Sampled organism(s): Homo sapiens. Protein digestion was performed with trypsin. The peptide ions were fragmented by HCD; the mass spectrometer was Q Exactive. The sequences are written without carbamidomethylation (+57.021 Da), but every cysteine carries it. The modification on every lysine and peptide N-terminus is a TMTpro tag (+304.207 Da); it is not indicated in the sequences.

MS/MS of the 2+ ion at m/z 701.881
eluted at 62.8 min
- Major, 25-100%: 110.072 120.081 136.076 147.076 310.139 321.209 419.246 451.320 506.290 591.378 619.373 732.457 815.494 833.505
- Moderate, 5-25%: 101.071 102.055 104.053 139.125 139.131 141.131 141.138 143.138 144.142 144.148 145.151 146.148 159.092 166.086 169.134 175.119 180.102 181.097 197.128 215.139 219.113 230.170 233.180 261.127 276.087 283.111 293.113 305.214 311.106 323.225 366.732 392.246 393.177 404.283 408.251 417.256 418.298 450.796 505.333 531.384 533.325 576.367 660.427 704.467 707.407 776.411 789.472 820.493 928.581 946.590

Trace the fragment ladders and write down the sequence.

The precursor sits at m/z 701.881 with charge 2+, so the neutral mass is 1401.747 Da.

Reading the b ions from the N-terminus, with a proton (1.007) as the start:
b1 392.246: +391.239 = S with the terminal +304.21
b2 506.290: +114.044 = N
b3 619.373: +113.083 = L/I
b4 732.457: +113.084 = L/I
b5 833.505: +101.048 = T
b6 946.590: +113.085 = L/I
What is left from the last b ion to MH+ less water: 438.15 = residues not identified by this step

Sequence with mass gaps: SNLLTL[438.15]. Leu and Ile weigh the same, so both are written L.

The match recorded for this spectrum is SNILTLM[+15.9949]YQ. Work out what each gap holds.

438.15 = M[+15.9949]YQ (calculated 438.157)
Calculated mass 1401.750 Da; observed 1401.747 Da.

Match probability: 0.99
Interpreted peaks: 101.071 is immonium Q; 104.053 is immonium M; 136.076 is immonium Y; 147.076 is y1; 197.128 is int. LT-H2O; 215.139 is int. LT; 261.127 is int. LM[+15.9949]; 283.111 is int. M[+15.9949]Y-CO; 293.113 is y2-NH3; 305.214 is whole tag; 310.139 is y2; 311.106 is int. M[+15.9949]Y; 392.246 is b1; 393.177 is y3-CH4SO; 506.290 is b2; 591.378 is a3; 619.373 is b3; 704.467 is a4; 732.457 is b4; 815.494 is b5-H2O; 833.505 is b5; 928.581 is b6-H2O; 946.590 is b6